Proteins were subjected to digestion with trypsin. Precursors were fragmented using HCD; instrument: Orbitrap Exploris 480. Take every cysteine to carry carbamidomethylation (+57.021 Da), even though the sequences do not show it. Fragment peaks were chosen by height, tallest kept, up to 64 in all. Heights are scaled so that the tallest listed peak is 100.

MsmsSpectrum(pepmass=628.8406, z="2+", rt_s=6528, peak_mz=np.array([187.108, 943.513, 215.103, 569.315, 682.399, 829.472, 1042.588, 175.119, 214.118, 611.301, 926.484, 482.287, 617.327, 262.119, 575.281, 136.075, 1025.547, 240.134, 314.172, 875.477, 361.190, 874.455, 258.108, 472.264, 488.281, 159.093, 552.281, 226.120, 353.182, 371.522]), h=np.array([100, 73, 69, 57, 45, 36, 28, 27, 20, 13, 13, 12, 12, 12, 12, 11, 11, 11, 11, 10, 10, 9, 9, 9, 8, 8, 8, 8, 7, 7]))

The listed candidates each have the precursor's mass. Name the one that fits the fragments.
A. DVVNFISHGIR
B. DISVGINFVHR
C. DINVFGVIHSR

A (DVVNFISHGIR). Series b and y, matched ions: 11 for A, 1 for B and 1 for C.

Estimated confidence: almost certain, 99%
Peak annotations: 175.119 [y1]; 187.108 [a2]; 214.118 [internal VN]; 215.103 [b2]; 262.119 [internal NF]; 314.172 [b3]; 361.190 [internal VNF]; 472.264 [y8^2]; 482.287 [y4]; 552.281 [y5-NH3]; 569.315 [y5]; 575.281 [b5]; 682.399 [y6]; 829.472 [y7]; 926.484 [y8-NH3]; 943.513 [y8]; 1025.547 [y9-NH3]; 1042.588 [y9]